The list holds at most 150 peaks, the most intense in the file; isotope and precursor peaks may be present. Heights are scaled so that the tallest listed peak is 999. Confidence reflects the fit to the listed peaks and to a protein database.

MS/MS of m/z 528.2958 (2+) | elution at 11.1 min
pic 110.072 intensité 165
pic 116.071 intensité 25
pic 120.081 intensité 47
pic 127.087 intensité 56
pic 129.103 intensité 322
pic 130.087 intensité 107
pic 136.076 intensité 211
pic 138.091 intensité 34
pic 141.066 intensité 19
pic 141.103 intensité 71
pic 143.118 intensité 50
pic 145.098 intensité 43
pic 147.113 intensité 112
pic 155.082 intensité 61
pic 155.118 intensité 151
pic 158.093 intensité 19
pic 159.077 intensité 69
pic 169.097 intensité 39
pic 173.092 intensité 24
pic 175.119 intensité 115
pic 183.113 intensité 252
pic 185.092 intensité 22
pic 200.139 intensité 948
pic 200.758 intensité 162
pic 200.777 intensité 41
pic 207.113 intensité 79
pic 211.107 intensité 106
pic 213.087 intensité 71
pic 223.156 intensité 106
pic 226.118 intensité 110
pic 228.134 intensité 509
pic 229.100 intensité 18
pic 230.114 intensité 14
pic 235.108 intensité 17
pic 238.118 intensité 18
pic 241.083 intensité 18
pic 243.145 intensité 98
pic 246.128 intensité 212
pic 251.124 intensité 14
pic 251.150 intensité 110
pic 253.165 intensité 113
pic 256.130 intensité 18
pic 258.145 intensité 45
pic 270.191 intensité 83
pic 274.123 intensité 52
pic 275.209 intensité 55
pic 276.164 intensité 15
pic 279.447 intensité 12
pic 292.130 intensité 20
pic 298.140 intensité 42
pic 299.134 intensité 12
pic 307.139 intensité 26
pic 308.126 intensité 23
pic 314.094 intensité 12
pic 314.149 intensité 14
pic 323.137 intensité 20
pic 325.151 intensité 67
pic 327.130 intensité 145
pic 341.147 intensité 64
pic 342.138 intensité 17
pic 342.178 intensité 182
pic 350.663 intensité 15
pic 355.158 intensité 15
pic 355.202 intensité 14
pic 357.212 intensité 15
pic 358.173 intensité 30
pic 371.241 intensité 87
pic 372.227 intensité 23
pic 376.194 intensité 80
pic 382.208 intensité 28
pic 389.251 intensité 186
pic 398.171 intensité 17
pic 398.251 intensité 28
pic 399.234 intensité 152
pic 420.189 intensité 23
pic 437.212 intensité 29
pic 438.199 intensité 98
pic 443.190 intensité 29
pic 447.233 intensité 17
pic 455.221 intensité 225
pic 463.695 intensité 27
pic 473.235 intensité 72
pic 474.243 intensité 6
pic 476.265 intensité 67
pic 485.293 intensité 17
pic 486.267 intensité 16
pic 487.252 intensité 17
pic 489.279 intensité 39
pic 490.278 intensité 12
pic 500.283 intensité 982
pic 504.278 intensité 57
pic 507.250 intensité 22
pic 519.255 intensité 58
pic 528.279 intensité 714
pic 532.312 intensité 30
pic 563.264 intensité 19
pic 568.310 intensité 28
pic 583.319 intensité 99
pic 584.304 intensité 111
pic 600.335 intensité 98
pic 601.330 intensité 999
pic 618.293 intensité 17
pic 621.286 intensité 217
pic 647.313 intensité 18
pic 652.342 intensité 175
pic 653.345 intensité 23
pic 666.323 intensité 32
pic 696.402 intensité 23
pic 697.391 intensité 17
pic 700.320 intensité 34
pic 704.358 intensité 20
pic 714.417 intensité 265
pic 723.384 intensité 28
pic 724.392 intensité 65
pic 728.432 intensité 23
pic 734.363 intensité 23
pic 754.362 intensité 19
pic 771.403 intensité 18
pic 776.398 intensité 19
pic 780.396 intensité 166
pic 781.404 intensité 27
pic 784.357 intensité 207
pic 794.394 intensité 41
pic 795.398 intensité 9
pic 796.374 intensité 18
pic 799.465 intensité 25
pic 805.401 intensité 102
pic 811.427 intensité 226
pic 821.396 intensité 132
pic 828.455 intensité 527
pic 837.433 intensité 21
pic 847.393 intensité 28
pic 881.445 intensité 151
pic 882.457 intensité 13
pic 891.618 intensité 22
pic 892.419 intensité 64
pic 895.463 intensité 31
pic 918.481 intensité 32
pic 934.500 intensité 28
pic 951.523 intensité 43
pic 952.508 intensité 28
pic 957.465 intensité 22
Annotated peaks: 601.330 y_5, 200.139 a_2, 828.455 y_7, 228.134 b_2, 129.103 y_1-H2O, 714.417 y_6, 811.427 y_7-NH3, 389.251 y_3, 342.178 b_3, 327.130 internal PDN, 147.113 y_1, 584.304 y_5-NH3, 130.087 y_1-NH3, 211.107 b_2-NH3, 583.319 y_5-H2O, 371.241 y_3-H2O, 325.151 b_3-NH3, 504.278 y_4, 275.209 y_2, 358.173 internal DNK, 372.227 y_3-NH3, 696.402 y_6-H2O, 697.391 y_6-NH3, 487.252 y_4-NH3, 486.267 y_4-H2O
Peptide: NLNLPDNKK (99%)
Formula: C45H78N14O15
Error: -0.1 ppm
Bonds covered: 7 of 8
From protein: Apolipophorins (LOC408961, A0A7M7SQ18)
Observed mass: 1054.577 Da
Residues whose order the peaks leave open: N1-L2

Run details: Sample organism: Apis mellifera. The study asks why honey bees selected for royal jelly production raise far more queens, focusing on sensory differences in nurse bees. Antennal proteomes of nurse bees from unselected Italian bees and royal jelly bees (3 colonies each) were compared by label-free quantification. Proteolysis was carried out with trypsin. Note that the instrument was Q Exactive.